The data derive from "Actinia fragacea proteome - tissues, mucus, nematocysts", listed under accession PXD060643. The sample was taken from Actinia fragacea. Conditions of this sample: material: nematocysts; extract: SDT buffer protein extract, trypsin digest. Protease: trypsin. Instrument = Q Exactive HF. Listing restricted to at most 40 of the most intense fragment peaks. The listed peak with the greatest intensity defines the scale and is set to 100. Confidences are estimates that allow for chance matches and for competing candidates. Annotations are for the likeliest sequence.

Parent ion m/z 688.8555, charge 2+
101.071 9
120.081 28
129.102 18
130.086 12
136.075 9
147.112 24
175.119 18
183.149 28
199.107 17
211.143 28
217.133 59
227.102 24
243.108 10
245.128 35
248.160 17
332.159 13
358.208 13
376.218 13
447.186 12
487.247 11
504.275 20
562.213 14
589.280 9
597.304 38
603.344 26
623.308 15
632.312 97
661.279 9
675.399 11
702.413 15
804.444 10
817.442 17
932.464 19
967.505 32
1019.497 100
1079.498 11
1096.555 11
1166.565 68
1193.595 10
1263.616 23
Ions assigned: 147.112 y1 +K; 248.160 y2 +T; 376.218 y3 +Q; 504.275 y4 +Q; 603.344 y5 +V; 702.413 y6 +V; 817.442 y7 +D; 932.464 y8 +D; 1019.497 y9 +S; 1166.565 y10 +F; 1263.616 y11 +P; 632.312 y11++; 211.143 b2 +IP; 358.208 b3 +F; 129.102 y1-H2O; 130.086 y1-NH3; 487.247 y4-NH3; 623.308 y11-H2O++; 183.149 a2; 217.133 internal PF-CO; 245.128 internal PF; 332.159 internal PFS; 447.186 internal PFSD; 562.213 internal PFSDD; 661.279 internal PFSDDV; 101.071 Q immonium; 120.081 F immonium
Shortlist:
#1 IPFSDDVVQQTK | confident, 99%
Modifications: none | Formula: C61H97N15O21 | Theoretical neutral mass: 1375.6983 Da | Precursor error: -1.4 ppm | Explained intensity: 78% | Bonds covered: 11 of 11 | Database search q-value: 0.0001 | Precursor neutral mass: 1375.696 Da